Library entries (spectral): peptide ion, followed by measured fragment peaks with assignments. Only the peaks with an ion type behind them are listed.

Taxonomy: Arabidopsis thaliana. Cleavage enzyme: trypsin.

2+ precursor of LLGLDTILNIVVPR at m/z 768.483
mass=1309.786, height=583 [y12];
mass=1139.678, height=999 [y10];
mass=1024.647, height=477 [y9];
mass=923.607, height=466 [y8];
mass=810.518, height=662 [y7];
mass=697.434, height=350 [y6];
mass=371.238, height=299 [y3];
mass=284.197, height=440 [b3];
mass=272.173, height=370 [y2];
mass=227.176, height=265 [b2];
mass=199.182, height=341 [a2]
Match probability: 99%